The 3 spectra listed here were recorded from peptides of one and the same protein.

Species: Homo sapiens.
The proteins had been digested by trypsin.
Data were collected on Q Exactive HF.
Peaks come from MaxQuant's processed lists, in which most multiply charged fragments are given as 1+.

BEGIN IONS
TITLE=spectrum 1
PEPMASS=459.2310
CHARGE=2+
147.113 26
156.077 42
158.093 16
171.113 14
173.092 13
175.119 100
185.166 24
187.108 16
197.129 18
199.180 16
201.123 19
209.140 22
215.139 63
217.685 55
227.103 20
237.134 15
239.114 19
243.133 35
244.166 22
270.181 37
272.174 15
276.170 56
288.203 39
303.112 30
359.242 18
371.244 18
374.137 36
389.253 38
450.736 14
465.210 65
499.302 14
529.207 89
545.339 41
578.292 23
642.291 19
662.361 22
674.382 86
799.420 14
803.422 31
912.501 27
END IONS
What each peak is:
| m/z | ion |
|---|---|
| 156.077 | y1 |
| 239.114 | y2-64 |
| 276.170 | b2 |
| 303.112 | y2 |
| 371.244 | b3-18 |
| 374.137 | int(PEM(+15.99)) |
| 389.253 | b3 |
| 465.210 | y4-64 |
| 529.207 | y4 |
| 578.292 | y5-64 |
| 642.291 | y5 |
Proposed peptide: FKIPEM(+15.99)H
Probability correct: 95%

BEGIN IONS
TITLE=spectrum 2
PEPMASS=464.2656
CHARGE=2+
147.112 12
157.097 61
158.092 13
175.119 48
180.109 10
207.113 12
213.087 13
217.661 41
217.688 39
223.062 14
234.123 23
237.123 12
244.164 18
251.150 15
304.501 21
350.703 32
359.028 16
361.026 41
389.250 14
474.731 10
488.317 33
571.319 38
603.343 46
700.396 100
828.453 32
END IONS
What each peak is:
| m/z | ion |
|---|---|
| 157.097 | b2 |
| 158.092 | y1-17 |
| 175.119 | y1 |
| 213.087 | int(PD) |
| 350.703 | y6^2 |
| 389.250 | y3 |
| 488.317 | y4 |
| 603.343 | y5 |
| 700.396 | y6 |
| 828.453 | y8 |
Proposed peptide: VGAPDVTLR
Probability correct: 99%

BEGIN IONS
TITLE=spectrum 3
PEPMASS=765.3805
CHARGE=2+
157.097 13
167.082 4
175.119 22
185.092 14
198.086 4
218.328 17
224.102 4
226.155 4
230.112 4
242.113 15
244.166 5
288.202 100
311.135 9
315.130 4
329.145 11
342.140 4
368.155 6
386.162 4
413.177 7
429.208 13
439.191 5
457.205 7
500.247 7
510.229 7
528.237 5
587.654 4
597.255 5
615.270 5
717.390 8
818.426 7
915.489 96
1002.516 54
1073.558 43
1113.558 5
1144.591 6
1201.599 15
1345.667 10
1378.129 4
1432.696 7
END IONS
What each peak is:
| m/z | ion |
|---|---|
| 157.097 | a2 |
| 167.082 | b2-18 |
| 175.119 | y1 |
| 185.092 | b2 |
| 224.102 | b3-18 |
| 230.112 | int(AAS) |
| 242.113 | b3 |
| 288.202 | y2 |
| 311.135 | b4-18 |
| 329.145 | b4 |
| 368.155 | b5-18 |
| 386.162 | b5 |
| 429.208 | a6 |
| 439.191 | b6-18 |
| 457.205 | b6 |
| 500.247 | a7 |
| 510.229 | b7-18 |
| 528.237 | b7 |
| 597.255 | b8-18 |
| 615.270 | b8 |
| 717.390 | y7 |
| 818.426 | y8 |
| 915.489 | y9 |
| 1002.516 | y10 |
| 1073.558 | y11 |
| 1144.591 | y12 |
| 1201.599 | y13 |
| 1345.667 | y15 |
| 1432.696 | y16 |
Proposed peptide: PSGSGAASPTGSAVDIR
Probability correct: 99%

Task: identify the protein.
Neuroblast differentiation-associated protein AHNAK (AHNAK, Q09666).